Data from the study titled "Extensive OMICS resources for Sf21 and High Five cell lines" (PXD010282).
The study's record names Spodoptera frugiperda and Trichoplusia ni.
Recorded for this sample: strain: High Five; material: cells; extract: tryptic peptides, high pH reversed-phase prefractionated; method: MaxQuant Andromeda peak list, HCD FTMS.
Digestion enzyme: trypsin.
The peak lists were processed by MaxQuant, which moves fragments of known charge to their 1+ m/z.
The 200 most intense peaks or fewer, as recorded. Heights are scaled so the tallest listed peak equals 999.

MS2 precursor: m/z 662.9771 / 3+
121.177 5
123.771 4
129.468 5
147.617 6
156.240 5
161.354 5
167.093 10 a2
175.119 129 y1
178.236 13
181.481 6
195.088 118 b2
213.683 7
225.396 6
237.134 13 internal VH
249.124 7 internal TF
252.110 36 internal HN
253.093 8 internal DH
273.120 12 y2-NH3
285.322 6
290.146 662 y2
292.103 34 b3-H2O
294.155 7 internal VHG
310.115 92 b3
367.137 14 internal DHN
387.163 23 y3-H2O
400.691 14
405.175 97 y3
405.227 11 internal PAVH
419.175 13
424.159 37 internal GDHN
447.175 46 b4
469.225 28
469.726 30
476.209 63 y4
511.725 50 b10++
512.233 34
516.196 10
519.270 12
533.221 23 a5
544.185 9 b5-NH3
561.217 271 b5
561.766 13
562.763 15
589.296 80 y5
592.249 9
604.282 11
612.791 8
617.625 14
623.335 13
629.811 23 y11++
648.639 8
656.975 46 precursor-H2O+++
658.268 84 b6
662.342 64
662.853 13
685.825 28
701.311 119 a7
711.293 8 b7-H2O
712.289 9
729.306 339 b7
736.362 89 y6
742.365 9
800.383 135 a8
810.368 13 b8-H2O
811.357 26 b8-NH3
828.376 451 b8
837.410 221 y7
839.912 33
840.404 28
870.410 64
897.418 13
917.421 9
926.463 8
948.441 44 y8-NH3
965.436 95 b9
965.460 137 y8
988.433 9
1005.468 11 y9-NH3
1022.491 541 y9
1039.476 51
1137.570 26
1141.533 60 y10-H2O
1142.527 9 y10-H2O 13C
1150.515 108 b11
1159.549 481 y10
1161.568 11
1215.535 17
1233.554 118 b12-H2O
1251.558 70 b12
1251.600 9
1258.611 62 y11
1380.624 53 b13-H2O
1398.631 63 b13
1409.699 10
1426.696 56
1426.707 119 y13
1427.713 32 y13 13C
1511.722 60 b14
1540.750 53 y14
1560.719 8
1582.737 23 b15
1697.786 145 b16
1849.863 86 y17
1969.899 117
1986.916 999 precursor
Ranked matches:
#1 HGDHNPAVHGQTFLAN[Deamidated]DR [99%]
Molecular formula: C84H123N29O28; Calculated mass: 1985.9092 Da; Share of listed intensity explained: 88%; Precursor neutral mass: 1985.909 Da; Order not shown by the fragments: none